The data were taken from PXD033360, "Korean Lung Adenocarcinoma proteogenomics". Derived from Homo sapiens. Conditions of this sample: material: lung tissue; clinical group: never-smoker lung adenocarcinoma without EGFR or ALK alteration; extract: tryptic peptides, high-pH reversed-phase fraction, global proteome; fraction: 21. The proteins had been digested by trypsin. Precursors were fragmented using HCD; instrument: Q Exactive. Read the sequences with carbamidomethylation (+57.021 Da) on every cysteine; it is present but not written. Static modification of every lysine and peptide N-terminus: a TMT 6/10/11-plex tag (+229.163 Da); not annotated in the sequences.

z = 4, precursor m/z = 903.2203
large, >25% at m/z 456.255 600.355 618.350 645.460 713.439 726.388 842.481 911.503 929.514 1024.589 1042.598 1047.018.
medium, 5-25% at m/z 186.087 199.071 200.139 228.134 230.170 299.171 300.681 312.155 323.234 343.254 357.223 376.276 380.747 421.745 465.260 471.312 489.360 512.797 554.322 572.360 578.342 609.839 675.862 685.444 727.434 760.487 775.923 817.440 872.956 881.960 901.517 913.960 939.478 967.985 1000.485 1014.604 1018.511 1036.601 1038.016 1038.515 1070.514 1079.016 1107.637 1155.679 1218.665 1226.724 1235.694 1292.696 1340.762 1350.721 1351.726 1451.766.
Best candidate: LQELESLIANLGTGDEM(ox)VTDQAFEDRLK
Confidence: 0.99
Modifications: oxidation on M17; Formula: C150[13C]8H259N37[15N]2O54S; Calculated monoisotopic mass: 3608.8649 Da; Share of listed intensity explained: 82%
Peak identities:
186.087: internal AN
200.139: internal NL-CO
228.134: internal NL
230.170: tag ion
299.171: internal IAN
323.234: y3++
343.254: b1
376.276: y1
380.747: y4++
471.312: b2
489.360: y2
554.322: y7++
572.360: a3
600.355: b3
609.839: y8-NH3++
618.350: y8++
645.460: y3
675.862: y9++
685.444: a4
713.439: b4
726.388: y10++
760.487: y4
775.923: y11++
842.481: b5
881.960: y13-CH4SO++
901.517: a6
911.503: b6-H2O
913.960: y13++
929.514: b6
1014.604: a7
1024.589: b7-H2O
1036.601: y6
1042.598: b7
1047.018: y17-CH4SO++
1070.514: y17-NH3++
1079.016: y17++
1107.637: y7
1155.679: b8
1218.665: y8-NH3
1226.724: b9
1235.694: y8
1340.762: b10
1350.721: y9
1351.726: y9 M+1
1451.766: y10